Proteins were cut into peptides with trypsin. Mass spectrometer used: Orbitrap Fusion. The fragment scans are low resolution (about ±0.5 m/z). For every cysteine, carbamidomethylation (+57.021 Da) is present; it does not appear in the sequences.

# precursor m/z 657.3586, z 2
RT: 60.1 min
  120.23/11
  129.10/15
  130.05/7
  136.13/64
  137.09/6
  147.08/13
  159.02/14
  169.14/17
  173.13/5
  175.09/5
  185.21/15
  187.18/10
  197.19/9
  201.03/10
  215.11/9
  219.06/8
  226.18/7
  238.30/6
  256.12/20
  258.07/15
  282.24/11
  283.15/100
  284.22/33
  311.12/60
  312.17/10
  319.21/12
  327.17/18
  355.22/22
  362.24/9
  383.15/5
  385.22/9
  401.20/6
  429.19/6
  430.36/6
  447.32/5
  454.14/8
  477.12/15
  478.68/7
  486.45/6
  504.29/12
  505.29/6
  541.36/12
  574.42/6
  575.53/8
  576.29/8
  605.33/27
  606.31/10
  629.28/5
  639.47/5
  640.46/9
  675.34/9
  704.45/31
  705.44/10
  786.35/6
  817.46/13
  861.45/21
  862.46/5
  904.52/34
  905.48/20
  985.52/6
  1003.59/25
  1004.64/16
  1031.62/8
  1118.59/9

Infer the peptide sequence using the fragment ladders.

Since the precursor at m/z 657.3586 has charge 2+, its neutral mass is 1312.703 Da.

y series | from C-terminus | start H2O + H+ (19.018):
y1 147.08: +128.06 = K/Q
y3 319.21: +172.13 = perhaps A + T, or D + G (order unknown)
y4 447.32: +128.11 = K/Q
y5 504.29: +56.97 = G
y6 605.33: +101.04 = T
y7 704.45: +99.12 = V
y8 817.46: +113.01 = L/I
y9 904.52: +87.06 = S
y10 1003.59: +99.07 = V
From the last y ion to the whole peptide (MH+): 310.12 = perhaps F + Y, or M(+15.99) + Y (order unknown)

From these steps alone: [310.12]VSLVTG(K/Q)[172.13](K/Q). Mass does not tell L from I, so L stands for either.

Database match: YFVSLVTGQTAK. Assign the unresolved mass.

310.12 = YF (calculated 310.132)
172.13 = TA (calculated 172.085)
Calculated mass 1312.703 Da; observed 1312.703 Da.

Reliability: confident, 99%
Fragment ions:
imm F: 120.23
y1-H2O: 129.10
y1: 147.08
a2: 283.15
b2: 311.12
y3: 319.21
y4-H2O: 429.19
y4: 447.32
y5: 504.29
y5 isotope: 505.29
y11 2+: 576.29
y6: 605.33
y6 isotope: 606.31
y7: 704.45
y7 isotope: 705.44
y8: 817.46
y9: 904.52
y9 isotope: 905.48
y10-H2O: 985.52
y10: 1003.59
y10 isotope: 1004.64